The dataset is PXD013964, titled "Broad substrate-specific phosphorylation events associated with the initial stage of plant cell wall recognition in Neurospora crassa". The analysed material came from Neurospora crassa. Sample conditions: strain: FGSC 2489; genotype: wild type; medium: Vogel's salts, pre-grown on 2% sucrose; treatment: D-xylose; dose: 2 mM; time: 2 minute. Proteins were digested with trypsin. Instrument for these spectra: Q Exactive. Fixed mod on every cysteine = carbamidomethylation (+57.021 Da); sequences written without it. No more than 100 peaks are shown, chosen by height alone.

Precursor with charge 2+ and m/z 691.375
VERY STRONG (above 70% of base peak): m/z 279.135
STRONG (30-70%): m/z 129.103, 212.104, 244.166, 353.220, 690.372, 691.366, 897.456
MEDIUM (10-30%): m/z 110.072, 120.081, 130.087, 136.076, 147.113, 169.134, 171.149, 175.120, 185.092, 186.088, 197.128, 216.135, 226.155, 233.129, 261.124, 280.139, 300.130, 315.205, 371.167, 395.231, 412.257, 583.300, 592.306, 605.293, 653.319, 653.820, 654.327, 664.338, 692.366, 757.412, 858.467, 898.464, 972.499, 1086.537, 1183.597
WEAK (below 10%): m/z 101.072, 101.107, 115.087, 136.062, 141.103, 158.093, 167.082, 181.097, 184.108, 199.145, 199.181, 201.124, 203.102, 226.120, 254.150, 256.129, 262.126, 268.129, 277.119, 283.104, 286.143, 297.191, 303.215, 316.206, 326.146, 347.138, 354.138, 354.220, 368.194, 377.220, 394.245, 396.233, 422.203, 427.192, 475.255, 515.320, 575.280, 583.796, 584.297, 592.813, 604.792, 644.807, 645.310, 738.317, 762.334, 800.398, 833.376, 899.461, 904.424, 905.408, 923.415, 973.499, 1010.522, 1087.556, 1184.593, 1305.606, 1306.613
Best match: VVPNNTNQSLAPK
Reliability: 99%
Modified residues: none
Intensity explained: 28%
Taxon: Neurospora crassa
Annotated peaks: 101.072 [immonium Q], 101.107 [immonium K], 129.103 [y1-H2O], 130.087 [y1-NH3], 147.113 [y1], 171.149 [a2], 199.145 [b2], 226.155 [y2-H2O], 244.166 [y2], 297.191 [y3-H2O], 315.205 [y3], 316.206 [y3 M+1], 326.146 [int(PNN)], 427.192 [int(PNNT)], 515.320 [y5], 583.300 [y11-H2O^2], 583.796 [y11-H2O^2 M+1], 592.306 [y11^2], 592.813 [y11^2 M+1], 757.412 [y7], 858.467 [y8], 972.499 [y9], 973.499 [y9 M+1], 1086.537 [y10], 1183.597 [y11], 1184.593 [y11 M+1]